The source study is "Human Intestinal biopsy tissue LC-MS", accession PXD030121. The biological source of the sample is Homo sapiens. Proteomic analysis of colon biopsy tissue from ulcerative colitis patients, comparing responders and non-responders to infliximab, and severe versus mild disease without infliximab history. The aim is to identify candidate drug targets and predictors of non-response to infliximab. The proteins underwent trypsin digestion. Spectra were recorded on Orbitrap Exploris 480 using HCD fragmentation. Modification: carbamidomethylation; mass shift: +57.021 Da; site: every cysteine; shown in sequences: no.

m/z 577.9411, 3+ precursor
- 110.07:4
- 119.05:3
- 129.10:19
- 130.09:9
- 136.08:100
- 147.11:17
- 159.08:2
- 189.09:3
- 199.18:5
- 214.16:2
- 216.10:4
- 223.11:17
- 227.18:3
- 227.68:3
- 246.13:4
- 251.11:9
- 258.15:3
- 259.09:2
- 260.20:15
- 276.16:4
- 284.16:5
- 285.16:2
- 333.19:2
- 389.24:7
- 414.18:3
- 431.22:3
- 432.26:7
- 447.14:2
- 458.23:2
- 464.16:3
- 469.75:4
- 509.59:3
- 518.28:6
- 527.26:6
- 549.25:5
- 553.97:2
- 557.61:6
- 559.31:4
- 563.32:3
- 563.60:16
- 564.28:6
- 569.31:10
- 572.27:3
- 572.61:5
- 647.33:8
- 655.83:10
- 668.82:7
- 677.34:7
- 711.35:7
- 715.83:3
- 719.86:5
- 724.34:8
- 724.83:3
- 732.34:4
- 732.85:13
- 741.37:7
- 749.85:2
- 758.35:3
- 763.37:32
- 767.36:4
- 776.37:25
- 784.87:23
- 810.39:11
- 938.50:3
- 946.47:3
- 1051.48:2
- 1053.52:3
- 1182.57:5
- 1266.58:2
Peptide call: YSQK[+43.0058]EDKYEEEIK [probable]
Modified residues: carbamylation on K4
Chemical formula: C75H114N18O29
Species: Homo sapiens
Residues the ladder does not order: none
Annotation: imm(Y) at 136.08, y12-NH3++ at 776.37, y12++ at 784.87, y1-H2O at 129.10, a2 at 223.11, y1 at 147.11, y2 at 260.20, y11-NH3++ at 732.85, y6 at 810.39, y1-NH3 at 130.09, b2 at 251.11, y5 at 647.33, y10-NH3++ at 668.82, y10++ at 677.34, y11++ at 741.37, y3 at 389.24, y4 at 518.28, y8++ at 527.26, precursor-NH3+++ isotope at 572.61, y9 at 1182.57, y11-H2O++ at 732.34, y7++ at 469.75, int SQ at 216.10, y8 at 1053.52, y7 at 938.50, precursor-NH3+++ at 572.27, int EE at 259.09